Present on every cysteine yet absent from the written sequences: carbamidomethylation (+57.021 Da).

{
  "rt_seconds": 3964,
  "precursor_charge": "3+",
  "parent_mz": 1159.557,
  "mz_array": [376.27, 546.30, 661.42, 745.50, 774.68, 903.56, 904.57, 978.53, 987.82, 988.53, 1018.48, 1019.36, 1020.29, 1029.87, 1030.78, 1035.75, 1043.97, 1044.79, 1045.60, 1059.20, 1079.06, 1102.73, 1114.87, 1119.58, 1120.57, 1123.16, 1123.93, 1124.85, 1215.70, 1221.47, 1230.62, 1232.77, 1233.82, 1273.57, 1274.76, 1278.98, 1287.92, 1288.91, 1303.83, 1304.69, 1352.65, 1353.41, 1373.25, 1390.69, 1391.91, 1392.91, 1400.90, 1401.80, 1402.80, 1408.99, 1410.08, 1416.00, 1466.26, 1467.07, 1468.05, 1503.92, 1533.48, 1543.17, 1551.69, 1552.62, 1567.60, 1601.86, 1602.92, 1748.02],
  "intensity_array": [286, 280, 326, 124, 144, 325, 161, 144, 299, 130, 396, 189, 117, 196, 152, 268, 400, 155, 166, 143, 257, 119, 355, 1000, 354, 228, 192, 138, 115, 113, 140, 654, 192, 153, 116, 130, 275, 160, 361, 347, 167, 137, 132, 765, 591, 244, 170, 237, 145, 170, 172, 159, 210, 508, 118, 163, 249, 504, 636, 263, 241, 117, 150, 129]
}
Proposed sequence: AGNTGTQDKATDLQSIQDEISALTDEIDGISNR [0.99]
PTMs: none
Formula: C141H234N42O60
Intensity explained: 62%
Bond coverage: 18 of 32
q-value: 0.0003
Taxon: Bacillus subtilis
Neutral mass: 3475.649 Da
Termini: one end was not made by the enzyme
Stretches of unproven order: A1-T4, G5-D8, K9-T11, D12-L13, S15-I16, D18-E19, G29-I30, S31-R33
Matched peaks:
y3 376.27
y5 546.30
y6 661.42
b8 745.50
y7 774.68
y8 903.56
y8 isotope 904.57
b19-H2O^2 978.53
b19^2 987.82
y9 1018.48
y9 isotope 1019.36
b20^2 1043.97
b11 1045.60
y20^2 1102.73
y10 1119.58
y10 isotope 1120.57
b22^2 1123.16
y11-NH3 1215.70
y11 1232.77
y11 isotope 1233.82
b13 1273.57
b13 isotope 1274.76
b25^2 1287.92
y12 1303.83
y12 isotope 1304.69
y13 1390.69
b14 1401.80
b14 isotope 1402.80
b27^2 1408.99
b28^2 1466.26
y14 1503.92
b30^2 1551.69
y29^2 1567.60
b16 1601.86
y16 1748.02

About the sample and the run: Source species: Bacillus subtilis subsp. subtilis str. 168. Experimental condition: strain: 168 trp+; material: cells (intracellular proteins); extract: Arg-C digest; method: LTQ Orbitrap Elite, CID. Fragmentation was done with CID. The fragment scans are low resolution (about ±0.5 m/z).